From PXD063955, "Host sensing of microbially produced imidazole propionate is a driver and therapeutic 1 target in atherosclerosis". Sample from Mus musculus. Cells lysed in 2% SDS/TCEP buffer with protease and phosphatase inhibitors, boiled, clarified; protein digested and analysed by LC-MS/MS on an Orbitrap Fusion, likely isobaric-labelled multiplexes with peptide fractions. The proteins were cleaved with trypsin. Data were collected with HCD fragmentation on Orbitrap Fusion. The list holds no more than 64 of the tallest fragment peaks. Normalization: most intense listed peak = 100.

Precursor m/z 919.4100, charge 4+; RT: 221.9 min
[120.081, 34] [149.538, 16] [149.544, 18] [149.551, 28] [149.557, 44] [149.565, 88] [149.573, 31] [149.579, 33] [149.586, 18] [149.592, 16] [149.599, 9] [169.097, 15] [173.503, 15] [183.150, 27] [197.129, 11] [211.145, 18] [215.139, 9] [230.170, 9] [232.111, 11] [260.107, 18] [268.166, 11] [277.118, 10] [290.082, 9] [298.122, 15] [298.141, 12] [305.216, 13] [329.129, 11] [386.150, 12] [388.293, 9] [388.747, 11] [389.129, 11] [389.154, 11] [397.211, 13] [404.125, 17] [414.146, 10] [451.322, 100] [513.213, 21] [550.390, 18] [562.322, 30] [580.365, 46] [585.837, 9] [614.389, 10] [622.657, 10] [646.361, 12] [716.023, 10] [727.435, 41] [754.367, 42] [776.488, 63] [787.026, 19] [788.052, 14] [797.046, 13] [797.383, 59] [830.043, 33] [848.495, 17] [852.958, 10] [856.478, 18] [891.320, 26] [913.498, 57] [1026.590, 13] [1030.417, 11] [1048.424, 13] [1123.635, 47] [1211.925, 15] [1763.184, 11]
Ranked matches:
1) VC[Carbamidomethyl]ELDESNTPMC[Carbamidomethyl]VC[Carbamidomethyl]QDPTSC[Carbamidomethyl]PAPIGEFEK[TMTpro] [fairly high, 90%]
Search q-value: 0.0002
Neutral mass: 3673.611 Da
Peak annotations:
120.081 → imm F
232.111 → a2
260.107 → b2
268.166 → PIG internal
305.216 → cleaved tag
329.129 → C[Carbamidomethyl]PA internal
389.154 → b3
397.211 → PIGE internal
404.125 → C[Carbamidomethyl]QD internal
451.322 → y1
562.322 → y7^2
580.365 → y2
646.361 → y9^2
727.435 → y3
856.478 → y4
913.498 → y5
1026.590 → y6
1030.417 → b9-H2O
1048.424 → b9
1123.635 → y7